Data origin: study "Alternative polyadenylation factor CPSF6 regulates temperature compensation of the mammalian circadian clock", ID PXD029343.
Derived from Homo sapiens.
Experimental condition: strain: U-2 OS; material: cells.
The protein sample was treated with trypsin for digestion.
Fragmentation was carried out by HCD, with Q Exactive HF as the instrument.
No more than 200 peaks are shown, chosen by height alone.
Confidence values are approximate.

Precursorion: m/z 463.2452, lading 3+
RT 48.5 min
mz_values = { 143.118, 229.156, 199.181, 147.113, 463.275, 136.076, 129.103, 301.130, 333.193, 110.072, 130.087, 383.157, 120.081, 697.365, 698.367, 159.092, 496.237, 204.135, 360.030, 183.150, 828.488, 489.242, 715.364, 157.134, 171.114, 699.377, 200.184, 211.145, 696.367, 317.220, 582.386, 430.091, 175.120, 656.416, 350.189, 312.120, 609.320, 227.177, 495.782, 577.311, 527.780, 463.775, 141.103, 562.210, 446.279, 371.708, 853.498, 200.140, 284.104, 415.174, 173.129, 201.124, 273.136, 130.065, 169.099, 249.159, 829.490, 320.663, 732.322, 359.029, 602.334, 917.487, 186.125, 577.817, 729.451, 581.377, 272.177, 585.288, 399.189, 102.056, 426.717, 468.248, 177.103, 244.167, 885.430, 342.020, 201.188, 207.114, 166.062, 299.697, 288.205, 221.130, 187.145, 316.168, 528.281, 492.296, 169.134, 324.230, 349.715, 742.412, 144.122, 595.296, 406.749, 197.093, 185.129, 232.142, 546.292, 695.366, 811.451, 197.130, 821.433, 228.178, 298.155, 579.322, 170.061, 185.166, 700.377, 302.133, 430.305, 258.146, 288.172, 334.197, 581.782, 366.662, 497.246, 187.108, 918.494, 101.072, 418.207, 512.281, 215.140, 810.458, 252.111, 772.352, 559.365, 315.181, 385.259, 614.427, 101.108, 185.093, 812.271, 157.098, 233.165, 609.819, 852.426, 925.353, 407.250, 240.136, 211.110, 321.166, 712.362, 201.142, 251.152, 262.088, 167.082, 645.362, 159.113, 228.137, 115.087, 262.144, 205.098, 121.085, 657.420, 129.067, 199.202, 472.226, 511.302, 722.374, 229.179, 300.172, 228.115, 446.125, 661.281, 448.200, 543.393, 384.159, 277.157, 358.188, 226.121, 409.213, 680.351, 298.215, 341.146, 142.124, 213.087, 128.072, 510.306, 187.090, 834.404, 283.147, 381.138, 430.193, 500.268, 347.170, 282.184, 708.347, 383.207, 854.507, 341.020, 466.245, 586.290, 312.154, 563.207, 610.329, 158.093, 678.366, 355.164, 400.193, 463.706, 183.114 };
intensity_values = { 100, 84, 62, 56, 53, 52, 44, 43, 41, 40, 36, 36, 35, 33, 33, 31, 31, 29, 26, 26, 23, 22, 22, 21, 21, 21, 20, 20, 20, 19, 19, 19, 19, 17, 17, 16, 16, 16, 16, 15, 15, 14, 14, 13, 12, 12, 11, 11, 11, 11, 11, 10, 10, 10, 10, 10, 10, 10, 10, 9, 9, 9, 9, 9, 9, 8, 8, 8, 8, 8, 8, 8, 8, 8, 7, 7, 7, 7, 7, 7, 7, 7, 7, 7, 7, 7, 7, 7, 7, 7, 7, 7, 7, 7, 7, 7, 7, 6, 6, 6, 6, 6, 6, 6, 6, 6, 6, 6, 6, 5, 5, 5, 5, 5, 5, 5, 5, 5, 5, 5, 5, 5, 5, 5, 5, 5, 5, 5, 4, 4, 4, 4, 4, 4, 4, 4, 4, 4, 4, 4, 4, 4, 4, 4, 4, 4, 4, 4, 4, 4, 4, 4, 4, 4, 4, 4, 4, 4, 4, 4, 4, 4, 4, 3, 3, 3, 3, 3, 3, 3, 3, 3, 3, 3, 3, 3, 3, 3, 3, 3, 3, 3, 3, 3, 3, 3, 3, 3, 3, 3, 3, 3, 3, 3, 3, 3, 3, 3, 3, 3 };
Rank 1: AVYHNM(ox)PLIWK (99%)
PTMs: oxidation on M6
Chemical formula: C66H98N16O15S
Theoretical neutral mass: 1386.7118 Da
Bond coverage: 9 of 10
From protein: Small ribosomal subunit protein mS27 (MRPS27, Q92552)
Position in protein: 242-252
Order not fixed by the main ion series: A1-V2
Peak annotations:
- 147.11: y1
- 333.19: y2
- 446.28: y3
- 559.37: y4
- 656.42: y5
- 917.49: y7
- 527.78: y8++
- 609.32: y9++
- 171.11: b2
- 585.29: b5
- 732.32: b6
- 366.66: b6++
- 129.10: y1-H2O
- 130.09: y1-NH3
- 315.18: y2-H2O
- 853.50: y7-CH4SO
- 495.78: y8-CH4SO++
- 577.31: y9-CH4SO++
- 316.17: b3-H2O
- 143.12: a2
- 324.23: internal PLI
- 415.17: internal YHN
- 472.23: internal NM(ox)PL
- 510.31: internal PLIW
- 562.21: internal YHNM(ox)
- 101.11: K immonium
- 110.07: H immonium
- 136.08: Y immonium
- 159.09: W immonium
- 144.12: a2 isotope
- 334.20: y2 isotope
- 528.28: y8++ isotope
- 577.82: y9-CH4SO++ isotope
- 586.29: b5 isotope
- 609.82: y9++ isotope
- 657.42: y5 isotope
- 854.51: y7-CH4SO isotope
- 918.49: y7 isotope